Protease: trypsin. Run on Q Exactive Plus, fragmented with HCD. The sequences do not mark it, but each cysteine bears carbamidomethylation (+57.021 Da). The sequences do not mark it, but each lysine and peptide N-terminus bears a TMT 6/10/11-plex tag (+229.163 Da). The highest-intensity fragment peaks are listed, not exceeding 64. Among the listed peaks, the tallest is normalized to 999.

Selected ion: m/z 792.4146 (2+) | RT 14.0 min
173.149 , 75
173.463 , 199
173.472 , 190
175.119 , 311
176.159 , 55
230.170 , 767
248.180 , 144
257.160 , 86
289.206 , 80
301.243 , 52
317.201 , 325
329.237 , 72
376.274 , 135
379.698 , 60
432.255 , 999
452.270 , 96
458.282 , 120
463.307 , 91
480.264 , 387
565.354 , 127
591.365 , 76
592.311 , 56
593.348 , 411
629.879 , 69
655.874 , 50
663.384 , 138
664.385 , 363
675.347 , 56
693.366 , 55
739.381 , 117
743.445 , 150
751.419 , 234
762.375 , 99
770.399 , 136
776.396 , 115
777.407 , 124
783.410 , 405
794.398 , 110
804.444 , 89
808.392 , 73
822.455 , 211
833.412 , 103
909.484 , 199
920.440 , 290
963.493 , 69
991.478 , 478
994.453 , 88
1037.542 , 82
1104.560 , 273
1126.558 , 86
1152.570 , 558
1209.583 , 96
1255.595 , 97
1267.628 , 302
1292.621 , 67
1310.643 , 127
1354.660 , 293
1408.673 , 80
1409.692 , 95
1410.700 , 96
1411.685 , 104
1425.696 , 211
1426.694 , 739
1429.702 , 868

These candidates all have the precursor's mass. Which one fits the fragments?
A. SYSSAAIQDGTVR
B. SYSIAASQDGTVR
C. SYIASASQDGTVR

Answer C: SYIASASQDGTVR. Number of matched b and y ions: 13 for A, 17 for B and 21 for C.

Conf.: 99%
Labelled peaks: [(175.119, "y1"), (432.255, "y4"), (675.347, "y6"), (762.375, "y7"), (833.412, "y8"), (920.440, "y9"), (991.478, "y10"), (1104.560, "y11"), (1267.628, "y12"), (317.201, "b1"), (480.264, "b2"), (593.348, "b3"), (664.385, "b4"), (751.419, "b5"), (822.455, "b6"), (909.484, "b7"), (1037.542, "b8"), (1152.570, "b9"), (1209.583, "b10"), (1310.643, "b11"), (1409.692, "b12"), (257.160, "y2-NH3"), (804.444, "b6-H2O"), (1292.621, "b11-H2O"), (289.206, "a1"), (452.270, "a2"), (565.354, "a3"), (783.410, "parent-H2O²⁺"), (230.170, "cleaved tag"), (1410.700, "b12 13C")]